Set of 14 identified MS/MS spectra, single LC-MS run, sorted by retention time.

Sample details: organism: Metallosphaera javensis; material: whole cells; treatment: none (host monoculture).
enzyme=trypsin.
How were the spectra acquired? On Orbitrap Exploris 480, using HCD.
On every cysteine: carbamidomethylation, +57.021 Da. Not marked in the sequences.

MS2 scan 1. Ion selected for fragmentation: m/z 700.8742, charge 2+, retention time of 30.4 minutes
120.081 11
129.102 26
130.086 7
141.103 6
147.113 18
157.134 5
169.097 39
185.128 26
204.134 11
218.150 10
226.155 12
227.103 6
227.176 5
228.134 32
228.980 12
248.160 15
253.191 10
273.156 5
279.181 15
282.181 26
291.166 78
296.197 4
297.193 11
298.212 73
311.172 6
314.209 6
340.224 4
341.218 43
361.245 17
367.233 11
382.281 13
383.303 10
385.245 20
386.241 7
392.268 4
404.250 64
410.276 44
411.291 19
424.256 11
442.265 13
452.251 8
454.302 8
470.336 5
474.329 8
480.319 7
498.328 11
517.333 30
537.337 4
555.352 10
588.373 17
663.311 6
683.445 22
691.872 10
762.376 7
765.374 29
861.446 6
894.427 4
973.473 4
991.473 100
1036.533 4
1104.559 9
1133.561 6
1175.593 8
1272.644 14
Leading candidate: KPAIPEPSESFAK
Reliability: 99%
Labelled peaks: 991.473 -> y(9); 410.276 -> b(4); 765.374 -> y(7); 129.102 -> y(1)-H2O; 282.181 -> internal-PAI; 147.113 -> y(1); 279.181 -> b(3)-H2O; 1272.644 -> y(12); 382.281 -> a(4); 226.155 -> b(2); 120.081 -> immonium F; 297.193 -> b(3); 218.150 -> y(2); 691.872 -> precursor-H2O++; 1104.559 -> y(10); 1175.593 -> y(11); 452.251 -> y(4); 130.086 -> y(1)-NH3; 392.268 -> b(4)-H2O; 1036.533 -> b(10); 973.473 -> y(9)-H2O; 894.427 -> y(8)

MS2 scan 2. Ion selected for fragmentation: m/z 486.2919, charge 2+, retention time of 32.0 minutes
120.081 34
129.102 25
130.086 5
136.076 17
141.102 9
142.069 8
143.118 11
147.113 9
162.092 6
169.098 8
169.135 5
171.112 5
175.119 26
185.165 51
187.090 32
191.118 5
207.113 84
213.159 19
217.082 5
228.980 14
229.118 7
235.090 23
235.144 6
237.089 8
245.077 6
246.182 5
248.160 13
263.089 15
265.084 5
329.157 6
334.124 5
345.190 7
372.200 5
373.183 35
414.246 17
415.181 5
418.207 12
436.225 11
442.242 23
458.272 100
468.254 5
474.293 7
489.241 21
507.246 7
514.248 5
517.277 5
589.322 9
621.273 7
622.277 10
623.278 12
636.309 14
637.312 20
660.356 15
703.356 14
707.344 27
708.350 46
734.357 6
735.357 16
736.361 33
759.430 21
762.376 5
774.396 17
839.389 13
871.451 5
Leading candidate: VIVADEVVK
Reliability: 90%
Labelled peaks: 185.165 -> a(2); 129.102 -> y(1)-H2O; 759.430 -> y(7); 213.159 -> b(2); 660.356 -> y(6); 147.113 -> y(1); 589.322 -> y(5); 474.293 -> y(4); 246.182 -> y(2); 130.086 -> y(1)-NH3
Apparently also in the isolation window: MMAFAGADR (2+, m/z 485.22): 175.119 -> y(1); 263.089 -> b(2); 334.124 -> b(3); 418.207 -> y(4); 489.241 -> y(5); 636.309 -> y(6); 707.344 -> y(7)

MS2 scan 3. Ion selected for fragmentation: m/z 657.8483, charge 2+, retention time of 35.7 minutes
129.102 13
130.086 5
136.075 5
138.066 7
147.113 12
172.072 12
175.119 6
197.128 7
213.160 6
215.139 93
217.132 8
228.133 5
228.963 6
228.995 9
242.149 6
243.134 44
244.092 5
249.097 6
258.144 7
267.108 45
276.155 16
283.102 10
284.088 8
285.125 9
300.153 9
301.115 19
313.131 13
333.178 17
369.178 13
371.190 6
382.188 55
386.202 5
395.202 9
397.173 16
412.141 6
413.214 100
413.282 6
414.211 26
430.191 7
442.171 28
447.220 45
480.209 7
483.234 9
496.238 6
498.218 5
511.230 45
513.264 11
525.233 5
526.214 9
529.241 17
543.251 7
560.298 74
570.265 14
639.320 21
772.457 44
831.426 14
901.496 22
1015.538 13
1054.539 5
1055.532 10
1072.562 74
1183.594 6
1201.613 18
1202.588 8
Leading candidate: LEGNELVINGEK
Reliability: 99%
Labelled peaks: 215.139 -> a(2); 1072.562 -> y(10); 560.298 -> y(5); 447.220 -> y(4); 243.134 -> b(2); 772.457 -> y(7); 901.496 -> y(8); 301.115 -> internal-EGN; 1201.613 -> y(11); 333.178 -> y(3); 276.155 -> y(2); 397.173 -> b(4)-NH3; 1015.538 -> y(9); 129.102 -> y(1)-H2O; 172.072 -> internal-GN; 147.113 -> y(1); 283.102 -> internal-EGN-H2O; 1055.532 -> y(10)-NH3; 300.153 -> b(3); 526.214 -> b(5)-NH3; 430.191 -> y(4)-NH3; 258.144 -> y(2)-H2O; 1183.594 -> y(11)-H2O; 213.160 -> internal-LV; 244.092 -> internal-NE; 1054.539 -> y(10)-H2O; 525.233 -> b(5)-H2O; 130.086 -> y(1)-NH3; 228.133 -> internal-IN

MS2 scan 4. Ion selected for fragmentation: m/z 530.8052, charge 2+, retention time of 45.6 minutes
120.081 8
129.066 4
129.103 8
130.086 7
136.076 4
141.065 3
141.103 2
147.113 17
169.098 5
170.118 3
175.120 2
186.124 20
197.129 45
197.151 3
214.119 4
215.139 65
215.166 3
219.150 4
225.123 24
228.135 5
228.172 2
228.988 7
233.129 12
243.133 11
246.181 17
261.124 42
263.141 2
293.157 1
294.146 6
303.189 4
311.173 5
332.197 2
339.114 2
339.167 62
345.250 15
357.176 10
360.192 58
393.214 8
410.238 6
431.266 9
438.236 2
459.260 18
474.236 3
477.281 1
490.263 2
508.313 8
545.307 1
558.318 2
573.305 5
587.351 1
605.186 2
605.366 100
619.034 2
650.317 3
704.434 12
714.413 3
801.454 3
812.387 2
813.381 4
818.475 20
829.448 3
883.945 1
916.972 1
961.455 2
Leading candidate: ELNVPYVVK
Reliability: 99%
Labelled peaks: 605.366 -> y(5); 215.139 -> a(2); 339.167 -> b(3)-H2O; 360.192 -> internal-VPY; 197.129 -> internal-VP; 261.124 -> internal-PY; 225.123 -> b(2)-H2O; 186.124 -> internal-NV-CO; 818.475 -> y(7); 459.260 -> internal-VPYV; 246.181 -> y(2); 147.113 -> y(1); 345.250 -> y(3); 233.129 -> internal-PY-CO; 704.434 -> y(6); 243.133 -> b(2); 357.176 -> b(3); 508.313 -> y(4); 129.103 -> y(1)-H2O; 130.086 -> y(1)-NH3; 228.135 -> internal-LN; 311.173 -> internal-NVP; 136.076 -> immonium Y; 214.119 -> internal-NV; 303.189 -> y(5)++; 801.454 -> y(7)-NH3; 474.236 -> internal-NVPY; 438.236 -> b(4)-H2O; 228.172 -> y(2)-H2O; 263.141 -> internal-YV

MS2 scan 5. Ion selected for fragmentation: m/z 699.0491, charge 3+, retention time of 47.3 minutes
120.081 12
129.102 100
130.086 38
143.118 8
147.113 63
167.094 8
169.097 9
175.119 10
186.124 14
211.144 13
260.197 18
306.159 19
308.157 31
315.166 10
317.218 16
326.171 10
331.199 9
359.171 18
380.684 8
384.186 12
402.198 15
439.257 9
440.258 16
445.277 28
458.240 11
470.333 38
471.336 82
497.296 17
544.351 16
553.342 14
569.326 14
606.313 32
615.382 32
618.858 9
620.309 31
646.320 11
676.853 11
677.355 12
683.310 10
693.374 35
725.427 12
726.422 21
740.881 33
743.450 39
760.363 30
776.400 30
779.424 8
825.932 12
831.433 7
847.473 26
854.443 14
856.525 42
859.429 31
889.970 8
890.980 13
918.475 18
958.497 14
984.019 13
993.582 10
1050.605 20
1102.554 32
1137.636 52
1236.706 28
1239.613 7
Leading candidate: KGESPFNVVSGHLQAVGAGIK
Reliability: 99%
Labelled peaks: 129.102 -> y(1)-H2O; 147.113 -> y(1); 1137.636 -> y(12); 856.525 -> y(9); 130.086 -> y(1)-NH3; 693.374 -> precursor-NH3+++; 740.881 -> b(14)++; 615.382 -> y(7); 1102.554 -> b(11); 620.309 -> b(12)++; 859.429 -> b(8); 776.400 -> b(15)++; 760.363 -> b(7); 445.277 -> y(5); 1236.706 -> y(13); 847.473 -> y(17)++; 726.422 -> y(8)-NH3; 1050.605 -> y(11); 260.197 -> y(2); 918.475 -> b(19)++; 359.171 -> internal-PFN; 497.296 -> y(10)++; 317.218 -> y(3); 544.351 -> y(6); 402.198 -> b(4); 958.497 -> b(9); 186.124 -> b(2); 569.326 -> y(12)++; 854.443 -> b(17)++; 984.019 -> y(20)++; 825.932 -> b(16)++; 677.355 -> b(13)++ M+1; 384.186 -> b(4)-H2O; 120.081 -> immonium F; 458.240 -> internal-PFNV; 646.320 -> b(6); 676.853 -> b(13)++; 315.166 -> b(3); 993.582 -> y(10); 618.858 -> y(13)++; 169.097 -> b(2)-NH3; 889.970 -> b(18)++; 380.684 -> b(7)++; 1239.613 -> b(12); 831.433 -> a(8)

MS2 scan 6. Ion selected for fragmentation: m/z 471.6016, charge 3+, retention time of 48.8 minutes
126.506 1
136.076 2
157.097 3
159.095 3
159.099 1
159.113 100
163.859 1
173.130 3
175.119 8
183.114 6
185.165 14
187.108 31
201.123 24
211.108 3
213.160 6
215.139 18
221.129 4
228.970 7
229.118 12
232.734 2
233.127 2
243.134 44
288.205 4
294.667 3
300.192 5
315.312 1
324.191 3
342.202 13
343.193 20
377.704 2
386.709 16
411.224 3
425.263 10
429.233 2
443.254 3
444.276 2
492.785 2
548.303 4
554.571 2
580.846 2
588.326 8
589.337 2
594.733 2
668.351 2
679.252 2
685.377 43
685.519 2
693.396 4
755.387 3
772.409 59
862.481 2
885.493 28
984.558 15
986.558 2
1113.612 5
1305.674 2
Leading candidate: SVIEVISPYHLR
Reliability: 99%
Labelled peaks: 159.113 -> a(2); 772.409 -> y(6); 243.134 -> internal-IE; 685.377 -> y(5); 187.108 -> b(2); 885.493 -> y(7); 201.123 -> internal-IS; 343.193 -> y(5)++; 215.139 -> internal-IE-CO; 386.709 -> y(6)++; 984.558 -> y(8); 185.165 -> internal-VI-CO; 342.202 -> internal-VIE; 229.118 -> internal-EV; 425.263 -> y(3); 588.326 -> y(4); 175.119 -> y(1); 183.114 -> internal-IS-H2O; 213.160 -> internal-VI; 300.192 -> b(3); 1113.612 -> y(9); 548.303 -> y(9)-H2O++; 288.205 -> y(2); 755.387 -> y(6)-NH3; 324.191 -> internal-VIE-H2O; 211.108 -> internal-EV-H2O; 294.667 -> y(4)++; 443.254 -> y(7)++; 173.130 -> internal-IS-CO; 411.224 -> b(4)-H2O; 668.351 -> y(5)-NH3; 492.785 -> y(8)++; 377.704 -> y(6)-H2O++; 429.233 -> b(4); 136.076 -> immonium Y

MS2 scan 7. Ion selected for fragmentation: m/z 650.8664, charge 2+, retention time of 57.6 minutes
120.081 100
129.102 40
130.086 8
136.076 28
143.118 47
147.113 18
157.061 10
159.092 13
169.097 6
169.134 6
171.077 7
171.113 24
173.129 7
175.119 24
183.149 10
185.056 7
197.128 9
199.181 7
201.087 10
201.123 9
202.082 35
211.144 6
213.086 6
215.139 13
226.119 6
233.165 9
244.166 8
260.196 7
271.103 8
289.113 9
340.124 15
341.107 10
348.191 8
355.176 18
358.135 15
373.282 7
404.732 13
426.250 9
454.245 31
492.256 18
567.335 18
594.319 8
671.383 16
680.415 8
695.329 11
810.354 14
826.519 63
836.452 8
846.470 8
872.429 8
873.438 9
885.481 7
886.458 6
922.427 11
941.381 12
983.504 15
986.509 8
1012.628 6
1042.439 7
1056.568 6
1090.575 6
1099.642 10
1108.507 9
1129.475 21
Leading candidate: SNSSVPAWVILK
Reliability: 99%
Labelled peaks: 826.519 -> y(7); 129.102 -> y(1)-H2O; 202.082 -> b(2); 454.245 -> internal-VPAW; 147.113 -> y(1); 355.176 -> internal-PAW; 358.135 -> b(4)-H2O; 159.092 -> immonium W; 1099.642 -> y(10); 289.113 -> b(3); 130.086 -> y(1)-NH3; 271.103 -> b(3)-H2O; 680.415 -> internal-PAWVIL; 185.056 -> b(2)-NH3; 373.282 -> y(3); 260.196 -> y(2); 1012.628 -> y(9)

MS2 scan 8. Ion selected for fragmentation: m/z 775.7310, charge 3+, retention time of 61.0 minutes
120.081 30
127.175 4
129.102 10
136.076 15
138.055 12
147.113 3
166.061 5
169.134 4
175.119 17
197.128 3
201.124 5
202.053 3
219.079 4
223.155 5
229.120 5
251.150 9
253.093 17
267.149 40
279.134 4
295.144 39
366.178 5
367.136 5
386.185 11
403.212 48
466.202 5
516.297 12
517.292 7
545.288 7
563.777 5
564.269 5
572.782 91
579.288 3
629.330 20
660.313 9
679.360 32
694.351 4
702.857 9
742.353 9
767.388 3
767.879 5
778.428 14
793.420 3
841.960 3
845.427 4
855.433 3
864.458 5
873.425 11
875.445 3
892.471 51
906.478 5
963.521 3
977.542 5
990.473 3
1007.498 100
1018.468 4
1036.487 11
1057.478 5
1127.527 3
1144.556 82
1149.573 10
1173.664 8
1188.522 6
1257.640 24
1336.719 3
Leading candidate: AM[Oxidation]EEDGVLKYPVIAVNNAFTK
Reliability: 90%
Labelled peaks: 120.081 -> immonium F; 136.076 -> immonium Y; 129.102 -> y(1)-H2O; 1173.664 -> y(11); 864.458 -> y(8); 977.542 -> y(9); 219.079 -> b(2); 694.351 -> y(6); 793.420 -> y(7); 147.113 -> y(1); 1336.719 -> y(12)

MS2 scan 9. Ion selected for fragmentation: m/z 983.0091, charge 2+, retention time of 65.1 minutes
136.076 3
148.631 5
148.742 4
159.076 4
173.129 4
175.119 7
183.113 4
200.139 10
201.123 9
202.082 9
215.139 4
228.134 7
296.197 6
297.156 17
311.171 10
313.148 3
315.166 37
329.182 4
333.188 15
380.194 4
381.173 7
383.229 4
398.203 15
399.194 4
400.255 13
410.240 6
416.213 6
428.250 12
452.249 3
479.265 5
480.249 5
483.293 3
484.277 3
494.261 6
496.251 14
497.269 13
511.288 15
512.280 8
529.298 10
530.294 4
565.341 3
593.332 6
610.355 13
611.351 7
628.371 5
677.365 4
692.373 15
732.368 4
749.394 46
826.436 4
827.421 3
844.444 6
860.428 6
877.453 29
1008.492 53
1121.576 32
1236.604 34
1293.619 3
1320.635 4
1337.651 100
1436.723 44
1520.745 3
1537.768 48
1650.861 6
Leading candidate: LSNLTVTDIMQGPVYGTR
Reliability: 99%
Labelled peaks: 1337.651 -> y(12); 1008.492 -> y(9); 1537.768 -> y(14); 749.394 -> y(7); 1436.723 -> y(13); 315.166 -> b(3); 1236.604 -> y(11); 1121.576 -> y(10); 877.453 -> y(8); 297.156 -> b(3)-H2O; 333.188 -> y(3); 511.288 -> b(5)-H2O; 692.373 -> y(6); 496.251 -> y(4); 610.355 -> b(6)-H2O; 400.255 -> a(4); 428.250 -> b(4); 529.298 -> b(5); 311.171 -> internal-NLT-H2O; 200.139 -> internal-NL-CO; 201.123 -> b(2); 202.082 -> internal-SN; 175.119 -> y(1); 228.134 -> internal-NL; 860.428 -> y(8)-NH3; 844.444 -> b(8); 416.213 -> internal-SNLT; 410.240 -> b(4)-H2O; 1650.861 -> y(15); 628.371 -> b(6); 183.113 -> b(2)-H2O; 1320.635 -> y(12)-NH3; 173.129 -> a(2); 159.076 -> internal-GT; 215.139 -> internal-LT; 826.436 -> b(8)-H2O; 732.368 -> y(7)-NH3; 329.182 -> internal-NLT; 1520.745 -> y(14)-NH3; 827.421 -> b(8)-NH3; 136.076 -> immonium Y

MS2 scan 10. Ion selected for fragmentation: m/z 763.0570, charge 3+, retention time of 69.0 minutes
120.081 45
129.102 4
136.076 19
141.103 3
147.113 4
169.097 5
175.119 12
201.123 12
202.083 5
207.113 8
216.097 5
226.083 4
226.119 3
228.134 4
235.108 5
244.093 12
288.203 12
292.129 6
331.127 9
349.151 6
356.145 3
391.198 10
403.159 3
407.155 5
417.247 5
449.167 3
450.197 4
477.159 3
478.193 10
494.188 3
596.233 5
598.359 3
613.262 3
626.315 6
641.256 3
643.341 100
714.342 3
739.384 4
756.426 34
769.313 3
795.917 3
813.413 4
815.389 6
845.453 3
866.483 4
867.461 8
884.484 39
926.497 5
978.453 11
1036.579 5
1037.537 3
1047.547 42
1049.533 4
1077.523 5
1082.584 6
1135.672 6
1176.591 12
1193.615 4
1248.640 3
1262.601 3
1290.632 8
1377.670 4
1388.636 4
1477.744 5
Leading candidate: DDRVIDTYVQGVLSHVDVEK
Reliability: 90%
Labelled peaks: 136.076 -> immonium Y; 978.453 -> b(8); 815.389 -> b(7); 1082.584 -> y(10); 235.108 -> b(4)-NH3++; 1077.523 -> b(9); 926.497 -> y(8); 129.102 -> y(1)-H2O; 813.413 -> y(7); 1049.533 -> a(9); 147.113 -> y(1); 1193.615 -> y(11)-NH3; 714.342 -> b(6); 1262.601 -> b(11)

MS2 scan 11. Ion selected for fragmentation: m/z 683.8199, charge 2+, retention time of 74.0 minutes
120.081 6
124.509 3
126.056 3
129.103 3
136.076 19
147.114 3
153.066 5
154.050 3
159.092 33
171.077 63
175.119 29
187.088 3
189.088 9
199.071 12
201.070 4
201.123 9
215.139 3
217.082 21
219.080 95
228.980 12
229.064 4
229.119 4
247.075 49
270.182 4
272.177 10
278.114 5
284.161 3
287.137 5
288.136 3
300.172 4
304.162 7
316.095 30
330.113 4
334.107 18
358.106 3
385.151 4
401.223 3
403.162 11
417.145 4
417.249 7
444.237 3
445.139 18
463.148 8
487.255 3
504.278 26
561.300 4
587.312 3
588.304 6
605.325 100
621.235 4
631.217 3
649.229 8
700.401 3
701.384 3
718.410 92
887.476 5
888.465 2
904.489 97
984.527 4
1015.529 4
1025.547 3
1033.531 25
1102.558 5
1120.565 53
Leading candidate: DMSEWITSLER
Reliability: 98%
Labelled peaks: 605.325 -> y(5); 904.489 -> y(7); 219.080 -> a(2); 718.410 -> y(6); 171.077 -> internal-TS-H2O; 1120.565 -> y(9); 247.075 -> b(2); 159.092 -> immonium W; 316.095 -> b(3)-H2O; 175.119 -> y(1); 504.278 -> y(4); 1033.531 -> y(8); 217.082 -> internal-SE; 445.139 -> b(4)-H2O; 334.107 -> b(3); 199.071 -> internal-SE-H2O; 403.162 -> internal-SEW; 272.177 -> internal-WI-CO; 201.123 -> internal-SL; 189.088 -> internal-TS; 463.148 -> b(4); 649.229 -> b(5); 304.162 -> y(2); 417.249 -> y(3); 588.304 -> y(5)-NH3; 287.137 -> y(2)-NH3; 1102.558 -> y(9)-H2O; 229.064 -> b(2)-H2O; 1015.529 -> y(8)-H2O; 385.151 -> internal-SEW-H2O; 300.172 -> internal-WI; 621.235 -> a(5); 487.255 -> y(4)-NH3; 444.237 -> y(7)-NH3++; 587.312 -> y(5)-H2O; 215.139 -> internal-IT; 700.401 -> y(6)-H2O; 631.217 -> b(5)-H2O; 701.384 -> y(6)-NH3

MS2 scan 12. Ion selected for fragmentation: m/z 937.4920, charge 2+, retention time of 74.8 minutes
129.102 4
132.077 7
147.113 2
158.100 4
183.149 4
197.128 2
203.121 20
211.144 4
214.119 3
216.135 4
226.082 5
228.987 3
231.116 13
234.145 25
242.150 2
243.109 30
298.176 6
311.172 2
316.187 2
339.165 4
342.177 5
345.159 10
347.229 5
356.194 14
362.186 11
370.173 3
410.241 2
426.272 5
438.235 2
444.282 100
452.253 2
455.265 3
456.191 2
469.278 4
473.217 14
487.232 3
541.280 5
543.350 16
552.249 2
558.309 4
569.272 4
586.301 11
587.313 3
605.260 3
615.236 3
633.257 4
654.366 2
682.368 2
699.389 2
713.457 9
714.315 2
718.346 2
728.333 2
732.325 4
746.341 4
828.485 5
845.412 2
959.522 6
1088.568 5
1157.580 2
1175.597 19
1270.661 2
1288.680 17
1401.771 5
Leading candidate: MVNQLLSEMDGIVPLSK
Reliability: 99%
Labelled peaks: 444.282 -> y(4); 243.109 -> internal-NQ; 234.145 -> y(2); 203.121 -> a(2); 1175.597 -> y(11); 1288.680 -> y(12); 543.350 -> y(5); 356.194 -> internal-NQL; 473.217 -> b(4); 231.116 -> b(2); 586.301 -> b(5); 345.159 -> b(3); 713.457 -> y(7); 959.522 -> y(9); 298.176 -> internal-PLS; 1088.568 -> y(10); 342.177 -> internal-VNQ; 426.272 -> y(4)-H2O; 828.485 -> y(8); 1401.771 -> y(13); 347.229 -> y(3); 183.149 -> internal-PL-CO; 211.144 -> internal-PL; 216.135 -> y(2)-H2O; 469.278 -> internal-NQLL; 129.102 -> y(1)-H2O; 558.309 -> a(5); 569.272 -> b(5)-NH3; 214.119 -> internal-VN; 147.113 -> y(1); 699.389 -> b(6); 456.191 -> b(4)-NH3; 1270.661 -> y(12)-H2O; 197.128 -> internal-VP; 242.150 -> internal-QL; 1157.580 -> y(11)-H2O

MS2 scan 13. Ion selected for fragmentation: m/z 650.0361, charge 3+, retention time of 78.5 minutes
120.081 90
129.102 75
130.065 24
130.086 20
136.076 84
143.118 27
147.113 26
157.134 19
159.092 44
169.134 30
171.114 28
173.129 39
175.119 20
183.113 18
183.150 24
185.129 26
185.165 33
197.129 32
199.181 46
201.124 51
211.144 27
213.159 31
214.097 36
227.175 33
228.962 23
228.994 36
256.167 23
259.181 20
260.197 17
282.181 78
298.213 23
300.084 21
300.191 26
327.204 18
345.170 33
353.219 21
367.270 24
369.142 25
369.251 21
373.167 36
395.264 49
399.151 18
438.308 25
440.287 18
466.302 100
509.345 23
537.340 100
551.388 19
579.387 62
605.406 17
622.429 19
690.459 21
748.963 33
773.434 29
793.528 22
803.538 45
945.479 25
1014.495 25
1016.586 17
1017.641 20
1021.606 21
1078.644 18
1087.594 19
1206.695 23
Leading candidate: DDSVLIVGAGPMGLLHLLK
Reliability: 90%
Labelled peaks: 129.102 -> y(1)-H2O; 147.113 -> y(1); 1206.695 -> y(12); 793.528 -> y(7); 1021.606 -> y(9); 300.084 -> b(3)-H2O; 130.086 -> y(1)-NH3; 1078.644 -> y(10); 399.151 -> b(4)-H2O; 260.197 -> y(2)

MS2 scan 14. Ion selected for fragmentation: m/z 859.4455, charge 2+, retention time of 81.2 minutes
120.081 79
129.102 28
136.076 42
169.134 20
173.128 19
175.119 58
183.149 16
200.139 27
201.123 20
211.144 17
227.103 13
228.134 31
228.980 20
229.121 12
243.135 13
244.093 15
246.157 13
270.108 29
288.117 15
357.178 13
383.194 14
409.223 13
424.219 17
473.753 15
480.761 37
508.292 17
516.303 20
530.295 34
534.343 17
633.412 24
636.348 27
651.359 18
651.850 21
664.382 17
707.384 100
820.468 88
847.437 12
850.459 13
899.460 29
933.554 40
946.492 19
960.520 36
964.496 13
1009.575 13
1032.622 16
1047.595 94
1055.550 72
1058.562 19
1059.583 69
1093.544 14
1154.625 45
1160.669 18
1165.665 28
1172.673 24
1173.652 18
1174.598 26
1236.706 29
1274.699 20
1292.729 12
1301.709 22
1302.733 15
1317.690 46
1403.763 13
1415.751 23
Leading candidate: EASIYVGVTLAEYFR
Reliability: 90%
Labelled peaks: 707.384 -> y(12)-NH3++; 120.081 -> immonium F; 1055.550 -> y(9); 175.119 -> y(1); 1317.690 -> y(11); 1154.625 -> y(10); 136.076 -> immonium Y; 270.108 -> b(3)-H2O; 899.460 -> y(7); 288.117 -> b(3); 383.194 -> b(4)-H2O